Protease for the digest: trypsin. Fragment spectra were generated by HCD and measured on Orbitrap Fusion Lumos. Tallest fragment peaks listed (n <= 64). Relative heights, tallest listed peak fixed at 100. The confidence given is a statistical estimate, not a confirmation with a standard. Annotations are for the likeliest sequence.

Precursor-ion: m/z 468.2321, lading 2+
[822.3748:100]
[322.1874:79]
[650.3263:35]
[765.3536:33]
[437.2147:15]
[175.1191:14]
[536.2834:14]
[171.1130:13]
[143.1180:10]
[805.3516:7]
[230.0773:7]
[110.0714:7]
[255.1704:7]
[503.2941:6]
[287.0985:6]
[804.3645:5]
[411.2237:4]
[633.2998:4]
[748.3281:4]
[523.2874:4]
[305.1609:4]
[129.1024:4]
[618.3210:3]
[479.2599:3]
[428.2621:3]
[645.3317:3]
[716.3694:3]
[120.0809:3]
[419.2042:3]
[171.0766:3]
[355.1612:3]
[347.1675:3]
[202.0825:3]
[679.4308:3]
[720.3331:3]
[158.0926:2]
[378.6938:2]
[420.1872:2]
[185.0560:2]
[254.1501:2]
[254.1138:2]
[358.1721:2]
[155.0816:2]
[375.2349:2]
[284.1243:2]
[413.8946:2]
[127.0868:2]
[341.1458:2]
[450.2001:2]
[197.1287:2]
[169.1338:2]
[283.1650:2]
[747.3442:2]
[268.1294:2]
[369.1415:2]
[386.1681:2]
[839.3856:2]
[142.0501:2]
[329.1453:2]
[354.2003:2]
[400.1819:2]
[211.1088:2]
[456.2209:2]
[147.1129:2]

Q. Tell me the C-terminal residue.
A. R, that is, arginine.

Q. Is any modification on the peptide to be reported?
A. Yes, list deamidation on N3.

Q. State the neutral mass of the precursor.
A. Neutral mass = 2 × (m/z − 1.00728) = 934.450 Da.

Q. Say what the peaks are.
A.
120.0809: immonium F
143.1180: a_2
158.0926: y_1-NH3
171.1130: b_2
175.1191: y_1
202.0825: int(N[Deamidated]N-CO)
230.0773: int(N[Deamidated]N)
268.1294: b_3-H2O
287.0985: int(GN[Deamidated]N)
305.1609: y_2-NH3
322.1874: y_2
329.1453: int(N[Deamidated]NV)
386.1681: int(GN[Deamidated]NV)
400.1819: b_4
419.2042: y_3-H2O
420.1872: y_3-NH3
437.2147: y_3
536.2834: y_4
633.2998: y_5-NH3
650.3263: y_5
747.3442: y_6-H2O
748.3281: y_6-NH3
765.3536: y_6
804.3645: y_7-H2O
805.3516: y_7-NH3
822.3748: y_7

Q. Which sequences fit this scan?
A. LGN[Deamidated]NVDFR 98%

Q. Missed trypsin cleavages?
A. There are none.